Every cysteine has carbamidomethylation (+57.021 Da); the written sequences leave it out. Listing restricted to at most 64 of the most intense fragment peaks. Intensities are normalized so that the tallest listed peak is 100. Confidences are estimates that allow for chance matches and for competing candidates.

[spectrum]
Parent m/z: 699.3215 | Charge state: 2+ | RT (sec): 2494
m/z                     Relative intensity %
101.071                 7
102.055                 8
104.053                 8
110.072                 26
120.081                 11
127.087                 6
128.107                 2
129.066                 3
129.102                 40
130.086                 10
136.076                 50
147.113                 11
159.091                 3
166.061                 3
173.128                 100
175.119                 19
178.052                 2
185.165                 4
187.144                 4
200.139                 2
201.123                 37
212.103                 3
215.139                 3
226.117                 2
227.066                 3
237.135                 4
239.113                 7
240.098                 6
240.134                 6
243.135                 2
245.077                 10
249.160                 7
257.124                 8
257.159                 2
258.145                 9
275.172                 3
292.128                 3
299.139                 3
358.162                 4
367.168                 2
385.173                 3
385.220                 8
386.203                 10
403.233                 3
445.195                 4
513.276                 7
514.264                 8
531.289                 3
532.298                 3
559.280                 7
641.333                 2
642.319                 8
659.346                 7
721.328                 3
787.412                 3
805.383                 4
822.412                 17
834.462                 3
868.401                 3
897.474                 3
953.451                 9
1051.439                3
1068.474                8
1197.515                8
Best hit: SLEDMYQQQQK [99%]
Monoisotopic mass: 1396.6293 Da
Error: -0.6 ppm
Explained intensity: 73%
Backbone bonds with an ion: 9 of 10
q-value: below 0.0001
Protein match: C1q domain-containing protein (DPMN_101474, A0A9D4LJE6)
Location: 82-92
Organism: Dreissena polymorpha
Neutral mass: 1396.628 Da
Annotated peaks: a2 = 173.13, imm. Y = 136.08, y1-H2O = 129.10, b2 = 201.12, y6 = 822.41, y1 = 147.11, y1-NH3 = 130.09, y3-NH3 = 386.20, internal ED = 245.08, y7 = 953.45, y2-NH3 = 258.15, y5-NH3 = 642.32, imm. M = 104.05, y3-H2O = 385.22, y4-NH3 = 514.26, imm. E = 102.06, internal QQ = 257.12, y9 = 1197.52, y8 = 1068.47, imm. Q = 101.07, y5 = 659.35, y4-H2O = 513.28, b4 = 445.20, internal LED = 358.16, y6-NH3 = 805.38, internal LE-CO = 215.14, internal YQ = 292.13, y4 = 531.29, y8-NH3 = 1051.44, internal ED-H2O = 227.07, y2 = 275.17, y3 = 403.23, y2-H2O = 257.16, internal LE = 243.14

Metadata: Organism: Dreissena polymorpha. The peptides come from proteins digested with trypsin. MS instrument: Q Exactive HF.